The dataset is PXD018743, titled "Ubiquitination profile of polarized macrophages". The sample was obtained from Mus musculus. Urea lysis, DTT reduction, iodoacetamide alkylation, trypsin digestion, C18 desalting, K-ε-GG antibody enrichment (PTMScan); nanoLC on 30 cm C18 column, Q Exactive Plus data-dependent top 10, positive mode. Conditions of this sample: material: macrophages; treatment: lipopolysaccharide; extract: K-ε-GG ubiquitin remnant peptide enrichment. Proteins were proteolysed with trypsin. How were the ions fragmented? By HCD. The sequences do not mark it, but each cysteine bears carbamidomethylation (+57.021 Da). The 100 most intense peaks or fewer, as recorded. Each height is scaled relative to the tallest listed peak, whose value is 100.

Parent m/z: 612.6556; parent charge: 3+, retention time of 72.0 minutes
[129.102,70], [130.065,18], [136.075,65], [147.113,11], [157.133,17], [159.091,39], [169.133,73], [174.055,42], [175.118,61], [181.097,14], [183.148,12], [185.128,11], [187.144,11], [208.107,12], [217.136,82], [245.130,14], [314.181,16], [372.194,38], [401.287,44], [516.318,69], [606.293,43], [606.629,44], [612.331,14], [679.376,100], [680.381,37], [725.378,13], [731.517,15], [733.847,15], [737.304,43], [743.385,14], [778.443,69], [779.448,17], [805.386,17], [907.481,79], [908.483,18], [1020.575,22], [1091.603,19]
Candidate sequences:
1) IMEEK[+114.0429]ALEVYDLIR, probability 0.99
Formula: C81H134N20O26S
Calculated monoisotopic mass: 1834.9499 Da
Precursor error: -2.7 ppm
Bond coverage: 9 of 13
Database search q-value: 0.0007
From protein: Cytosolic iron-sulfur assembly component 2A (Ciao2a, Q9DCL2)
Protein's organism: Mus musculus
Fragment ions: 136.075: Imm-Y, 157.133: int AL-CO, 175.118: y1, 185.128: int AL, 217.136: a2, 245.130: b2, 314.181: int K[+114.0429]A, 401.287: y3, 516.318: y4, 679.376: y5, 680.381: y5 M+1, 778.443: y6, 779.448: y6 M+1, 907.481: y7, 908.483: y7 M+1, 1020.575: y8, 1091.603: y9